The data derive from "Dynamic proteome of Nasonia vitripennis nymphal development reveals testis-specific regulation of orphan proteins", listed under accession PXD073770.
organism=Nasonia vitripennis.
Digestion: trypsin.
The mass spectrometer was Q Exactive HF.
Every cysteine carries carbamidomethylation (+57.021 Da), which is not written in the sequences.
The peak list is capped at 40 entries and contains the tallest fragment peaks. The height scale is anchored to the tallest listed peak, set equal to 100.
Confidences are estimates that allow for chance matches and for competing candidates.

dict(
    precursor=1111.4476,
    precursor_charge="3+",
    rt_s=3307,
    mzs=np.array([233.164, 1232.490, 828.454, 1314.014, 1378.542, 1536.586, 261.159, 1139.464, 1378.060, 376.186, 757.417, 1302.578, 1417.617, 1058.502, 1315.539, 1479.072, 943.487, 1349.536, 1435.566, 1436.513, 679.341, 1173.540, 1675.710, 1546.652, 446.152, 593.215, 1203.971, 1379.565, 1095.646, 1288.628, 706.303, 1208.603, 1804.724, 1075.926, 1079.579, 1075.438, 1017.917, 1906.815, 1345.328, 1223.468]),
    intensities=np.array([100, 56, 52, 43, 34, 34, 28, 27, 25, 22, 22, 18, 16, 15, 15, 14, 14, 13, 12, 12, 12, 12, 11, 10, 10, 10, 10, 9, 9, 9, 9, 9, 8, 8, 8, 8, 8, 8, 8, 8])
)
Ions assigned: 757.417 y_6, 828.454 y_7 +A, 943.487 y_8 +D, 1058.502 y_9 +D, 1173.540 y_10 +D, 1302.578 y_11 +E, 1417.617 y_12 +D, 1546.652 y_13 +E, 1675.710 y_14 +E, 1804.724 y_15 +E, 1017.917 y_17++ +ET, 1075.438 y_18++ +D, 1139.464 y_20++ +GA, 1203.971 y_21++ +E, 1232.490 y_22++ +G, 1314.014 y_23++ +Y, 1349.536 y_24++ +A, 1378.060 y_25++ +G, 1435.566 y_26++ +D, 261.159 b_2 +FI, 376.186 b_3 +D, 706.303 b_7, 1479.072 b_27++, 1536.586 b_28++ +D, 1223.468 y_22-H2O++, 233.164 a_2
Matches: {"FIDSDGAYGEGADETEEEDEDDDAPRKDEL": 0.99}
Modifications: none
Calculated monoisotopic mass: 3331.3284 Da
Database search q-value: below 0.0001
Source protein: Protein disulfide-isomerase (100121753, A0A7M7G6G1)
Protein positions: 467-496
Species: Nasonia vitripennis
Precursor neutral mass: 3331.321 Da